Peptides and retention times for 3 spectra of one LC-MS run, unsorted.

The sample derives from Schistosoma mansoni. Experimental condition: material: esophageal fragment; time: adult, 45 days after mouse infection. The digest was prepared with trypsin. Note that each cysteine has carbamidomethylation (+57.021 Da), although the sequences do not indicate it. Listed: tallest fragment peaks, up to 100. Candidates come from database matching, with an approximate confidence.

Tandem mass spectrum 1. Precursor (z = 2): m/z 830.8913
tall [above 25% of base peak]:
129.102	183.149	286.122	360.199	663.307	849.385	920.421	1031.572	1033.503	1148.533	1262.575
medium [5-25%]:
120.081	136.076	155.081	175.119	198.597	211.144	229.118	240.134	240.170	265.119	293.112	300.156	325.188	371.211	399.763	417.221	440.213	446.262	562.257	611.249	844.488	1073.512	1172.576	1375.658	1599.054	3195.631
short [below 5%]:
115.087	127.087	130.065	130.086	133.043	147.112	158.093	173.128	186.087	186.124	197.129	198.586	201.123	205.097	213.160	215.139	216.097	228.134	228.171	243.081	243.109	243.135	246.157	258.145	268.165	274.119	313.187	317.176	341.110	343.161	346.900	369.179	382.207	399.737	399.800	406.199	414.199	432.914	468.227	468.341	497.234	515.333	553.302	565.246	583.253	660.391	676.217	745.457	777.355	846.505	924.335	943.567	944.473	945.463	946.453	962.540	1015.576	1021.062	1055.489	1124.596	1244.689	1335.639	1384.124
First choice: MGPINDLAWTSDNAR - 0.99
Fragment matches:
| m/z | ion |
|---|---|
| 175.119 | y1 |
| 246.157 | y2 |
| 360.199 | y3 |
| 562.257 | y5 |
| 663.307 | y6 |
| 849.385 | y7 |
| 920.421 | y8 |
| 1033.503 | y9 |
| 1148.533 | y10 |
| 1262.575 | y11 |
| 1375.658 | y12 |
| 286.122 | b3 |
| 158.093 | y1-NH3 |
| 611.249 | b6-NH3 |
| 127.087 | GP-CO internal |
| 155.081 | GP internal |
| 183.149 | PI-CO internal |
| 186.087 | NA internal |
| 201.123 | DL-CO internal |
| 211.144 | PI internal |
| 228.134 | IN internal |
| 229.118 | DL internal |
| 268.165 | GPI internal |
| 300.156 | DLA internal |
| 325.188 | PIN internal |
| 343.161 | IND internal |
| 382.207 | GPIN internal |
| 414.199 | NDLA internal |
| 440.213 | PIND internal |
RT: 54.8 min

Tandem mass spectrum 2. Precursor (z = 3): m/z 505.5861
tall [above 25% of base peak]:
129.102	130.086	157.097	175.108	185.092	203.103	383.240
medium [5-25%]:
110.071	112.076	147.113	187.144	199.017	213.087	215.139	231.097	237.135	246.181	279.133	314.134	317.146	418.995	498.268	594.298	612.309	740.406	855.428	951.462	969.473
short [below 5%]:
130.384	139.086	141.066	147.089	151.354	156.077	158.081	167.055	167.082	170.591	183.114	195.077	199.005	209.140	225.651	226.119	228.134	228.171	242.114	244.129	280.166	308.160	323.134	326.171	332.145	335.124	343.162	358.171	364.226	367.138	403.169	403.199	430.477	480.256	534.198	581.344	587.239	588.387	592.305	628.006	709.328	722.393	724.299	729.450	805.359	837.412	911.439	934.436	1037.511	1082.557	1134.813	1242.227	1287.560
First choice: TTETLNDKNN[Deamidated]HVK - 0.95
Fragment matches:
| m/z | ion |
|---|---|
| 147.113 | y1 |
| 246.181 | y2 |
| 383.240 | y3 |
| 498.268 | y4 |
| 612.309 | y5 |
| 740.406 | y6 |
| 855.428 | y7 |
| 969.473 | y8 |
| 1082.557 | y9 |
| 592.305 | y10²⁺ |
| 203.103 | b2 |
| 332.145 | b3 |
| 129.102 | y1-H2O |
| 130.086 | y1-NH3 |
| 228.171 | y2-H2O |
| 480.256 | y4-H2O |
| 951.462 | y8-H2O |
| 185.092 | b2-H2O |
| 314.134 | b3-H2O |
| 175.108 | a2 |
| 187.144 | TL-CO internal |
| 209.140 | HV-CO internal |
| 213.087 | TE-H2O internal |
| 215.139 | TL internal |
| 228.134 | LN internal |
| 231.097 | TE internal |
| 237.135 | HV internal |
| 244.129 | DK internal |
| 343.162 | LND internal |
| 358.171 | NDK internal |
| 367.138 | NN[Deamidated]H internal |
| 110.071 | imm H |
RT: 15.8 min

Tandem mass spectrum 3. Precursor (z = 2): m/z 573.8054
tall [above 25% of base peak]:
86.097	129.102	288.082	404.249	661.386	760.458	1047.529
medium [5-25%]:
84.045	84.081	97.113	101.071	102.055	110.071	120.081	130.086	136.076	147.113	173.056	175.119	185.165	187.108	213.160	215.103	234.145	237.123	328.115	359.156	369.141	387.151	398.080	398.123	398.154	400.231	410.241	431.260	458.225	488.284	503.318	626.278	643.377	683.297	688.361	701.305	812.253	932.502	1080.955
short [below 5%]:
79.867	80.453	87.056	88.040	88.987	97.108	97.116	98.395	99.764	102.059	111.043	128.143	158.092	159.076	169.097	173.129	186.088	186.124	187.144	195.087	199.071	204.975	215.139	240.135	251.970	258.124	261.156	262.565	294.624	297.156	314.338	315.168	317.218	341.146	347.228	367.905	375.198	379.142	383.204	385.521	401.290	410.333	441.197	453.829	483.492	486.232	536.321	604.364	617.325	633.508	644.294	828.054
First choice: VN[Deamidated]GDVGTVGISK - 0.99
Fragment matches:
| m/z | ion |
|---|---|
| 147.113 | y1 |
| 234.145 | y2 |
| 347.228 | y3 |
| 404.249 | y4 |
| 503.318 | y5 |
| 604.364 | y6 |
| 661.386 | y7 |
| 760.458 | y8 |
| 932.502 | y10 |
| 1047.529 | y11 |
| 215.103 | b2 |
| 387.151 | b4 |
| 129.102 | y1-H2O |
| 130.086 | y1-NH3 |
| 643.377 | y7-H2O |
| 369.141 | b4-H2O |
| 626.278 | b7-H2O |
| 187.108 | a2 |
| 359.156 | a4 |
| 159.076 | GT internal |
| 173.056 | N[Deamidated]G internal |
| 288.082 | N[Deamidated]GD internal |
| 315.168 | GTVG internal |
| 84.081 | imm K-NH3 |
| 86.097 | imm L/I |
| 88.040 | imm D |
RT: 33.1 min